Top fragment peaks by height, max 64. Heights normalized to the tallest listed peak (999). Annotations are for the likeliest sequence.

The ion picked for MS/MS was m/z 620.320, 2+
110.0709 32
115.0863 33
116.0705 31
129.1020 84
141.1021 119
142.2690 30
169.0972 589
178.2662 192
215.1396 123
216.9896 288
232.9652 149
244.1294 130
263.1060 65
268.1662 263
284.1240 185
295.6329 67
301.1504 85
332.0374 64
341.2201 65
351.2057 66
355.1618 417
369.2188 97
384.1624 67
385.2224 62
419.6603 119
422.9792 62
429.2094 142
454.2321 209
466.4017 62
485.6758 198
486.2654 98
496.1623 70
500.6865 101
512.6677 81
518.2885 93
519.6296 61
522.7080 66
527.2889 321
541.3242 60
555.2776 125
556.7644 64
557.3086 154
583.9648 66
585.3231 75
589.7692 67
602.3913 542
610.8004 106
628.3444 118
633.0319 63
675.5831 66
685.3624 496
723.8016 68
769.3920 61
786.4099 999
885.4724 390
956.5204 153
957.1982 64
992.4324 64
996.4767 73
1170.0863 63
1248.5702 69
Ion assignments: 141.1021 int(PA-CO); 169.0972 int(PA); 244.1294 y2; 268.1662 int(PAV); 284.1240 b3; 301.1504 y3; 355.1618 b4; 385.2224 int(GAKQ); 429.2094 y4; 454.2321 b5; 518.2885 y11-H2O^2; 527.2889 y11^2; 555.2776 b6; 557.3086 y5; 628.3444 y6; 685.3624 y7; 769.3920 y8-NH3; 786.4099 y8; 885.4724 y9; 956.5204 y10
Proposed peptide: ADPAVTGAKQGPQ - 99%
Modifications: none
Formula: C52H86N16O19
Monoisotopic mass: 1238.6255 Da
Share of listed intensity explained: 57%
Protein match: Ras-related protein Rab-3A (RAB3A, P20336)
Residues: 194-206
Protein's organism: Homo sapiens
Stretches of unproven order: A1-D2, P12-Q13

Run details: Sample origin: Homo sapiens. Experimental condition: clinical group: acute myeloid leukemia; extract: HLA-bound peptides (immunoprecipitation). Sample preparation did not include digestion with a protease. Fragmentation was done with HCD.